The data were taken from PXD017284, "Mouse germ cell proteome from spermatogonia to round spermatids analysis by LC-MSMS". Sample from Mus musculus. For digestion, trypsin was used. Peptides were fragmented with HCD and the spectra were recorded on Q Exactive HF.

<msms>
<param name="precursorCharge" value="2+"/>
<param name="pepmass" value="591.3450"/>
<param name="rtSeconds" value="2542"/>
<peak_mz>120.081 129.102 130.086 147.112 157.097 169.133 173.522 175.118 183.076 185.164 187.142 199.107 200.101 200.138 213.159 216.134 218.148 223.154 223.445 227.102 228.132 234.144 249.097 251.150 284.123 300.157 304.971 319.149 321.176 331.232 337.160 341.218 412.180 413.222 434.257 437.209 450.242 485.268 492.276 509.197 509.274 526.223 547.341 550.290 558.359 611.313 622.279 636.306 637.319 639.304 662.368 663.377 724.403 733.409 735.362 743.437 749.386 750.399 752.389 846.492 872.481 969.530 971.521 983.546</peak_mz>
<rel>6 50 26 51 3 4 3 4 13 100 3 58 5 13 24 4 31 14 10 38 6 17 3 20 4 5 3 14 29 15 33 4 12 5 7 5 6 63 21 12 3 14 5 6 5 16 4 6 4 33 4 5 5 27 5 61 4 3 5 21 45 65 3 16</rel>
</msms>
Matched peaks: [(147.112, "y1+ +K"), (218.148, "y2+ +A"), (331.232, "y3+ +L"), (558.359, "y5+ +NI"), (743.437, "y7+ +GQ"), (872.481, "y8+ +E"), (969.530, "y9+ +P"), (485.268, "y9++"), (213.159, "b2+ +IV"), (129.102, "y1-H2O+"), (130.086, "y1-NH3+"), (200.138, "y2-H2O+"), (185.164, "a2+"), (199.107, "internal PE-CO"), (227.102, "internal PE"), (228.132, "internal NI"), (284.123, "internal PEG"), (341.218, "internal NIL"), (412.180, "internal PEGQ"), (526.223, "internal PEGQN"), (639.304, "internal PEGQNI")]
Candidate: IVPEGQNILAK
Estimated confidence: very strong
Elemental formula: C53H92N14O16; Error: -5.2 ppm; Backbone bonds with an ion: 7 of 10; From protein: Kinetochore-associated protein 1 (Kntc1, Q8C3Y4); Residues: 616-626; Measured neutral mass: 1180.675 Da; Stretches of unproven order: I1-V2, G5-Q6, N7-I8
Probable co-eluting peptide: AQHLADILSSK (2+), giving b2+ 200.101, y2+ 234.144, y3+ 321.176, b3+ 337.160, y4+ 434.257, b4+ 450.242, y5+ 547.341, b6+ 636.306, y6+ 662.368, y7+ 733.409, b7+ 749.386, y8+ 846.492, y9+ 983.546